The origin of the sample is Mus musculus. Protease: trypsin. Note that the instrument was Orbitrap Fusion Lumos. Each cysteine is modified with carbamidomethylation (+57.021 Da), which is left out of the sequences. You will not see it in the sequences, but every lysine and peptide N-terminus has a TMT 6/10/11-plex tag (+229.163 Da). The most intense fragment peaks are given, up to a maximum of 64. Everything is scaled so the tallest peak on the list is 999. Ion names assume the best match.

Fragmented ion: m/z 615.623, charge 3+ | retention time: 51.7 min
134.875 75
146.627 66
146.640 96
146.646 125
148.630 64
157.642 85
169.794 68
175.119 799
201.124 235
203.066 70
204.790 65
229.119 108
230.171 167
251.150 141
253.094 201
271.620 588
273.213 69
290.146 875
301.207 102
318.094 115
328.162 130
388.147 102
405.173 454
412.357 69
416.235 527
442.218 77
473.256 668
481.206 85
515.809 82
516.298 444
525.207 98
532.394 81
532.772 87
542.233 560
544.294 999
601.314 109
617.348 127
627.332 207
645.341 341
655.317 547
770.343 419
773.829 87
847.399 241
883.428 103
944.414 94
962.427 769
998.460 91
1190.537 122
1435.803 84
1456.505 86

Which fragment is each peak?
544.294 = b4, 290.146 = y2, 175.119 = y1, 962.427 = b8, 473.256 = b3, 271.620 = y4(2+), 542.233 = y4, 655.317 = y5, 416.235 = b2, 405.173 = y3, 516.298 = a4, 770.343 = y6, 645.341 = b5, 847.399 = b7, 201.124 = internal-DL-CO, 627.332 = b5-H2O, 253.094 = internal-HD, 230.171 = whole tag, 251.150 = internal-LH, 328.162 = y5(2+), 617.348 = a5, 1190.537 = b10, 318.094 = internal-SDD, 229.119 = internal-DL, 883.428 = y7, 388.147 = y3-NH3, 301.207 = b1, 525.207 = y4-NH3, 944.414 = b8-H2O, 998.460 = y8, 481.206 = internal-DLHD, 442.218 = y7(2+), 203.066 = internal-SD, 273.213 = a1

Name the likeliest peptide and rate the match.
* ADGATSDDLDLHDDR (almost certain)

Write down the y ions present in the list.
y1, y2, y3, y4, y5, y6, y7 and y8.

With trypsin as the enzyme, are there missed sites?
Zero.

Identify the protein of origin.
Tight junction protein 1 (Tjp1, P39447), residues 805 to 819.